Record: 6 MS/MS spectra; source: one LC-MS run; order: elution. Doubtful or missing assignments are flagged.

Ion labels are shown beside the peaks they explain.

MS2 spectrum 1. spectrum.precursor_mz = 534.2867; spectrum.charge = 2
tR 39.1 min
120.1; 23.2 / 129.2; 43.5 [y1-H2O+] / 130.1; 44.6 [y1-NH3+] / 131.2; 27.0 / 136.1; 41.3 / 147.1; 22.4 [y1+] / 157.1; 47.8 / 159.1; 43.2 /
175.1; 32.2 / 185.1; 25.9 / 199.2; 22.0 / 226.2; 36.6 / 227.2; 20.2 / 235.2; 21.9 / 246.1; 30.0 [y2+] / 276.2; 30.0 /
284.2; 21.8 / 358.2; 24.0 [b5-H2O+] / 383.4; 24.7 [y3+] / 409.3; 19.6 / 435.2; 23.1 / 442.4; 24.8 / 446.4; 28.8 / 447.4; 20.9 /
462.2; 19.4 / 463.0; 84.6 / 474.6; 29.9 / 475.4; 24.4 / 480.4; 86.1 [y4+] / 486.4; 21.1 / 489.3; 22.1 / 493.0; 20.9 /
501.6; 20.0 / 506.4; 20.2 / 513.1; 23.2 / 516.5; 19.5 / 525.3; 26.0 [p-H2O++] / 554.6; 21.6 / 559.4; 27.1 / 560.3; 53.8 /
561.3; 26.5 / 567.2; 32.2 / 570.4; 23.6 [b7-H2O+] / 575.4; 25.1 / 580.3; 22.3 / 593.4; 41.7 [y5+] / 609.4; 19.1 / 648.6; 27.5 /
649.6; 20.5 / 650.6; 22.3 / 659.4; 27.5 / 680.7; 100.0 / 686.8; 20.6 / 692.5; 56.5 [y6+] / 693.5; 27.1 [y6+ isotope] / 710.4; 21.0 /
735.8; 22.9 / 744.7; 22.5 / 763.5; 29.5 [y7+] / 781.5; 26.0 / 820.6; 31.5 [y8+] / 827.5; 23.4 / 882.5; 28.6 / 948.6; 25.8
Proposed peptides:
- GSCGAVLPHVK, probability 90%
Precursor neutral mass: 1066.559 Da

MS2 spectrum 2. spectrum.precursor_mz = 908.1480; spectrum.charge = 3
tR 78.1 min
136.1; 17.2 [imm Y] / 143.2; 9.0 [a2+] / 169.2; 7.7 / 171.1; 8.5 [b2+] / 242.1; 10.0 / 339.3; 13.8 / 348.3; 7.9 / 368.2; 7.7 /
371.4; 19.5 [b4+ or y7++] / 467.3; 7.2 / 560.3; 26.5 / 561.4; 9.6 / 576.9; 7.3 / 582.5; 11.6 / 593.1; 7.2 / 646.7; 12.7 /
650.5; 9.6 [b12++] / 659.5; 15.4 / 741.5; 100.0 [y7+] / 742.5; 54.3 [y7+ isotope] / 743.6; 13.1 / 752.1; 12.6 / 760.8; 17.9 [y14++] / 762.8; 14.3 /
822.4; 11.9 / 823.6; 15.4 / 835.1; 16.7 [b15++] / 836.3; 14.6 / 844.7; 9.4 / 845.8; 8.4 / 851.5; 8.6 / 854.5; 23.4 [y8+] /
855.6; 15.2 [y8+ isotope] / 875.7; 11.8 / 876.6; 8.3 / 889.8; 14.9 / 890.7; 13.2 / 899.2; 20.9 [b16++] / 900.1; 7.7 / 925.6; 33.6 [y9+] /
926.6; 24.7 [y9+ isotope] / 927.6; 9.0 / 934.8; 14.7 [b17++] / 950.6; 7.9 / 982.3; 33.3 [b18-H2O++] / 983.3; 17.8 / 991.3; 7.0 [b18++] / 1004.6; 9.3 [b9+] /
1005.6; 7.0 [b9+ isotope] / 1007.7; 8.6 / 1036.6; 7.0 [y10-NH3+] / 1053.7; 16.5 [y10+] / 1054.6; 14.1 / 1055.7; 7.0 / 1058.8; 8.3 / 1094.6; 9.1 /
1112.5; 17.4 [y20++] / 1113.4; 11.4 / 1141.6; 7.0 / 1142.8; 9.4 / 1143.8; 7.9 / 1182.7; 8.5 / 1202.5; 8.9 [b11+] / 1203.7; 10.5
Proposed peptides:
- AVAEQGYREPTPIQQQAIPAVLEGR with an M+1 precursor, probability 40%
- AVAEQGYREPTPIQQQ[+0.9840]AIPAVLEGR, probability 25%
- AVAEQGYREPTPIQQ[+0.9840]QAIPAVLEGR, probability 20%
Precursor neutral mass: 2721.422 Da (M+1 peak)

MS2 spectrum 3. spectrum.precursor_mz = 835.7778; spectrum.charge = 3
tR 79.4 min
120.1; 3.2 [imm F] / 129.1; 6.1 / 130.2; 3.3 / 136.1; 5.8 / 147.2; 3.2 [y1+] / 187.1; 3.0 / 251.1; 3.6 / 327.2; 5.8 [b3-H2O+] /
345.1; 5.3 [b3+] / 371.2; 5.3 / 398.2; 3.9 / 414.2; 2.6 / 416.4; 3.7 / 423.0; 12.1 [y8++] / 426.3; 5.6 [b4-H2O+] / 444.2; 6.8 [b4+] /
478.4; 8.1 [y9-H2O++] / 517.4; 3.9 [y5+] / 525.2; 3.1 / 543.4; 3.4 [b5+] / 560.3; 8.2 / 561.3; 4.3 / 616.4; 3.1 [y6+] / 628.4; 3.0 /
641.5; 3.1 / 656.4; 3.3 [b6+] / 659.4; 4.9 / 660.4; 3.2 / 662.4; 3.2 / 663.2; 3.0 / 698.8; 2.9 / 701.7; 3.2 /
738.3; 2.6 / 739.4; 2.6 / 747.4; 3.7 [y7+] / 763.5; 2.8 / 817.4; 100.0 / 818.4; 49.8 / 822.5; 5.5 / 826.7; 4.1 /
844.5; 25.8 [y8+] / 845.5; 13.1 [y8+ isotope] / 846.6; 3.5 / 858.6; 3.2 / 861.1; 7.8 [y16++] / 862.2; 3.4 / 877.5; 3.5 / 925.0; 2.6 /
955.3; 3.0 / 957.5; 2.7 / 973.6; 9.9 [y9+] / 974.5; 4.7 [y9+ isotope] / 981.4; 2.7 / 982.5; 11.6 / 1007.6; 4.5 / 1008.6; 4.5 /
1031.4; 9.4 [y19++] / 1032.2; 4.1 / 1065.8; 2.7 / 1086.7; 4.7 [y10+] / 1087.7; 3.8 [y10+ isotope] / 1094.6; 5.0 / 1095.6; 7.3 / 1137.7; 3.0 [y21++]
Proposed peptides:
- ETNVVLKPGMTFTIEPMVNAGKK with an M+1 precursor, probability 90%
Formula: C111H186N28O33S2
Precursor neutral mass: 2504.312 Da (M+1 peak)

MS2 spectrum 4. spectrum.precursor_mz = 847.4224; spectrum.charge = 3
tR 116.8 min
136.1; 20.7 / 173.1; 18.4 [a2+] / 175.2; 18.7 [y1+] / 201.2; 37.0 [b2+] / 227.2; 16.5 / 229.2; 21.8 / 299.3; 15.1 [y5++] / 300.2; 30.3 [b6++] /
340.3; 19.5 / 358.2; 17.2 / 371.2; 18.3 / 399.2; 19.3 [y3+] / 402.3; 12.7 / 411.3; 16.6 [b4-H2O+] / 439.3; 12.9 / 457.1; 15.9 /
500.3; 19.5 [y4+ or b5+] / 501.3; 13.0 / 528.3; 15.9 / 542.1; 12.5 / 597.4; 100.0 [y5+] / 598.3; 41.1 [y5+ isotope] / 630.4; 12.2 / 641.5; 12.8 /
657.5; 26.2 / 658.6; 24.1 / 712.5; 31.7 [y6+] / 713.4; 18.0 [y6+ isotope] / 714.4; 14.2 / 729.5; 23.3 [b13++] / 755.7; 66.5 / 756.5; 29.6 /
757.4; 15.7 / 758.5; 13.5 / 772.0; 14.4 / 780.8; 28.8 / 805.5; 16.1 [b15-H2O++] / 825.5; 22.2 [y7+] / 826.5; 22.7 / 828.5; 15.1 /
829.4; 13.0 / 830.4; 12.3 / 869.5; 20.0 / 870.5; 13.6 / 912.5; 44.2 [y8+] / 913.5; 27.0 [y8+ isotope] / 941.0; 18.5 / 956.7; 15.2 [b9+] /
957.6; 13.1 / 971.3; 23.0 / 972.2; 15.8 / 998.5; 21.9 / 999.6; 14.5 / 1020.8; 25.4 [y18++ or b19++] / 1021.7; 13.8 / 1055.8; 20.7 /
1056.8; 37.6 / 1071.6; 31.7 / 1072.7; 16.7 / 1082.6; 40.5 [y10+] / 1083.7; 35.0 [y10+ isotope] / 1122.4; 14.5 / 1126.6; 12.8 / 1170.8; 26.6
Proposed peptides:
- ISPMAVEEVIEMQGLSLDPTSHR with an M+1 precursor, probability 85%
Formula: C108H179N29O37S2
Precursor neutral mass: 2539.245 Da (M+1 peak)

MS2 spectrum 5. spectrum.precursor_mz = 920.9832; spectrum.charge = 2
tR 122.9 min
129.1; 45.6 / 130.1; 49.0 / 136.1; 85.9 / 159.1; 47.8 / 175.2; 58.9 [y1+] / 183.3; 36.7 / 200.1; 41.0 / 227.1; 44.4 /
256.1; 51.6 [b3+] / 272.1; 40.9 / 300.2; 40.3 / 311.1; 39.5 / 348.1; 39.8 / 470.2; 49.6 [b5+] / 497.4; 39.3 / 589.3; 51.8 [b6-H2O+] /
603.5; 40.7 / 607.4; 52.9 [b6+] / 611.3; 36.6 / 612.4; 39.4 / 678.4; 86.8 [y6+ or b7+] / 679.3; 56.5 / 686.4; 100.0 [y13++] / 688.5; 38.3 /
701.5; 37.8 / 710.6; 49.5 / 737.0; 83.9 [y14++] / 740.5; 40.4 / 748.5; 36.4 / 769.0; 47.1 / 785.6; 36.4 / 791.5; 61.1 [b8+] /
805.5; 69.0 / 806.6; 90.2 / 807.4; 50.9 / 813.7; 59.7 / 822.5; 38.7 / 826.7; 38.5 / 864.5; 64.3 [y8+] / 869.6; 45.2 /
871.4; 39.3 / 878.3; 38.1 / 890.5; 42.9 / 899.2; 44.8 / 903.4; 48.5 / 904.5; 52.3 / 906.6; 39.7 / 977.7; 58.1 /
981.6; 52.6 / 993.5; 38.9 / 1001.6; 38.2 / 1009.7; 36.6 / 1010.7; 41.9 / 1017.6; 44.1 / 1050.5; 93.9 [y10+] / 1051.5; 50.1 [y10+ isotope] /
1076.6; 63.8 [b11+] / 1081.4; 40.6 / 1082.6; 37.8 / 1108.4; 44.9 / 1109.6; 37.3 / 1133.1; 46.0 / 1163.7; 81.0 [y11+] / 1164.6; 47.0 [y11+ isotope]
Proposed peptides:
- [+27.9949]-GIGLTHALADVSGLAFDR, probability 85%
Formula: C81H129N23O26
Precursor neutral mass: 1839.952 Da

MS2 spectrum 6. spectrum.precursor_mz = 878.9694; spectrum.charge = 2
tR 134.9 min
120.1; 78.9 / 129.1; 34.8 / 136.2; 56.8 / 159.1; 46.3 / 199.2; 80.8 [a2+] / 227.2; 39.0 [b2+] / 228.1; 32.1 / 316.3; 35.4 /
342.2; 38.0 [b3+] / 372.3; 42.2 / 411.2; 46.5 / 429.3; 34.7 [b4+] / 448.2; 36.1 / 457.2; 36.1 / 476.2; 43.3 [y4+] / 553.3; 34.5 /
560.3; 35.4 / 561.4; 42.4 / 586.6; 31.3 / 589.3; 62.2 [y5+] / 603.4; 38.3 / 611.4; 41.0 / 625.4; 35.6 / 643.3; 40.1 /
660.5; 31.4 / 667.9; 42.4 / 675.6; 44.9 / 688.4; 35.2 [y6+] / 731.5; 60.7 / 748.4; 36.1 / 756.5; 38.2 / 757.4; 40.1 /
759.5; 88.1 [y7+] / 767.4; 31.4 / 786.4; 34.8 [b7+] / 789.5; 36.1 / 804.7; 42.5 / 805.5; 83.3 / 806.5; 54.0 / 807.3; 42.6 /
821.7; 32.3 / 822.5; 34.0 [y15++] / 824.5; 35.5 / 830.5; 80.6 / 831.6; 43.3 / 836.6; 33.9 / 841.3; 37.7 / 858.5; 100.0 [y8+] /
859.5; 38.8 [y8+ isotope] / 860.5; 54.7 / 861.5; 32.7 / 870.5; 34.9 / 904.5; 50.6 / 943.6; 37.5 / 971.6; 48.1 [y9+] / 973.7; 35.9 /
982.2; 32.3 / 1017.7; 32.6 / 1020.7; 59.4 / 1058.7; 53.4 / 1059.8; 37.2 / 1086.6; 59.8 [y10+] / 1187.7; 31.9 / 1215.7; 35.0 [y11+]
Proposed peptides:
- LLDSLEDIVAVLGES[+27.9949]R, probability 75%
Precursor neutral mass: 1755.924 Da

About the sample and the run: The protein sample was treated with trypsin for digestion. Spectra were recorded on Orbitrap Fusion using HCD fragmentation. Low-resolution MS/MS; allow 0.5 m/z on fragment masses.